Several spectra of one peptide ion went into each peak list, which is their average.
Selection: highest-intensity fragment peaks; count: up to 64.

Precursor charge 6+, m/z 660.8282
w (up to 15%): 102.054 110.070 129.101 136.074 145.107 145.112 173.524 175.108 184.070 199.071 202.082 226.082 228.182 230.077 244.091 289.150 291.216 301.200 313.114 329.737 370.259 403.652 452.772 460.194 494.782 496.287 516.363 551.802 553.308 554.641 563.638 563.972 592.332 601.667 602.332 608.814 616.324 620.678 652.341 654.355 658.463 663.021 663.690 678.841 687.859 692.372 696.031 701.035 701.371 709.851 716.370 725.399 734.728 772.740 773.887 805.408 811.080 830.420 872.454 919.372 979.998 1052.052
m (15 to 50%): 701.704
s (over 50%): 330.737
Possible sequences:
- [iTRAQ4plex]-LAEK[iTRAQ4plex]EENEGEK[iTRAQ4plex]LGENVNDGAS[Phospho]ENSEDPK[iTRAQ4plex]K[iTRAQ4plex] 80%
- [iTRAQ4plex]-LAEK[iTRAQ4plex]EENEGEK[iTRAQ4plex]LGENVNDGASENS[Phospho]EDPK[iTRAQ4plex]K[iTRAQ4plex] 15%
The fragments leave the site open.
Assignments for the first candidate:
ion	m/z
imm. E	102.054
cleaved tag	145.107
NS-H2O internal	184.070
NS internal	202.082
EN-H2O internal	226.082
ND internal	230.077
EN internal	244.091
y1	291.216
y3(2+)	330.737
PK[iTRAQ4plex] internal	370.259
y5(2+)	452.772
b6(2+)	494.782
y6(2+)	496.287
b7(2+)	551.802
y7(2+)	553.308
b11(3+)	563.972
b12(3+)	601.667
AEK[iTRAQ4plex]E internal	602.332
b8(2+)	616.324
b13(3+)	620.678
y9-H3PO4(2+)	652.341
b14(3+)	663.690
y10-H3PO4(2+)	687.859
b15(3+)	701.704
y11-H3PO4(2+)	716.370
b16(3+)	734.728
b17(3+)	772.740
y12-H3PO4(2+)	773.887
b18(3+)	811.080
b15(2+)	1052.052

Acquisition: Source organism: Plasmodium falciparum. The fragments were produced by HCD.